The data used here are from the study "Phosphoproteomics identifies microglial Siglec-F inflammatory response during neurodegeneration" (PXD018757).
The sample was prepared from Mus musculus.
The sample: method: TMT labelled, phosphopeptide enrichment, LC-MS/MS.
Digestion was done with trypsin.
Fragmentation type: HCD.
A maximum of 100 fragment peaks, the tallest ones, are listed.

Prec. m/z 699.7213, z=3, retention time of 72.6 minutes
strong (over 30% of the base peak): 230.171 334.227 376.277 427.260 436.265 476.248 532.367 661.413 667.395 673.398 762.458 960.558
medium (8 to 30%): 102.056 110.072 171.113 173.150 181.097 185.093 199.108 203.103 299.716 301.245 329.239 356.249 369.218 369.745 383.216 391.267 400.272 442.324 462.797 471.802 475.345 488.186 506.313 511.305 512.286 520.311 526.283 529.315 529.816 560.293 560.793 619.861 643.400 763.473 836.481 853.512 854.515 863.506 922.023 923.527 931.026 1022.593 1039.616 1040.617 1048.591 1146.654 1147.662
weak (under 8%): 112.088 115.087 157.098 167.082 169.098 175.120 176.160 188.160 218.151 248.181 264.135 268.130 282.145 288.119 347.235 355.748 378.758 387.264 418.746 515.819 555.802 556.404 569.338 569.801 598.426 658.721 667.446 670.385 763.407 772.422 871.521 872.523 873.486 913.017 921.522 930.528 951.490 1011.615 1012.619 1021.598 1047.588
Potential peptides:
  [+229.1629]-VIRS[+79.9663]ADVSPTTEGVK[+229.1629] | 99%
Formula: C82[13C]8H156N21[15N]2O31P | Bond coverage: 13 of 14 | Precursor neutral mass: 2096.142 Da
Peak labels: Imm-E = 102.056 | Imm-R-NH3 = 112.088 | internal GV = 157.098 | internal SP-H2O = 167.082 | internal PT-CO = 171.113 | internal PT-H2O = 181.097 | internal SP = 185.093 | internal PT = 199.108 | internal TT = 203.103 | whole tag = 230.171 | internal TEG = 288.119 | b3++ = 299.716 | a1 = 301.245 | b1 = 329.239 | b4-H3PO4++ = 334.227 | b5-H3PO4++ = 369.745 | y1 = 376.277 | b4++ = 383.216 | b6-H3PO4++ = 427.260 | b2 = 442.324 | y2 = 475.345 | b6++ = 476.248 | b8-H3PO4++ = 520.311 | y3 = 532.367 | b8-H2O++ = 560.293 | b8-H2O++ iso1 = 560.793 | b3 = 598.426 | y4-H2O = 643.400 | y4 = 661.413 | b4-H3PO4 = 667.446 | y5 = 762.458 | b6-H3PO4 = 853.512 | b6-H3PO4 iso1 = 854.515 | y6 = 863.506 | b6 = 951.490 | y7 = 960.558 | b8-H3PO4 = 1039.616 | b8-H3PO4 iso1 = 1040.617 | y8 = 1047.588 | y8 iso1 = 1048.591 | y9 = 1146.654 | y9 iso1 = 1147.662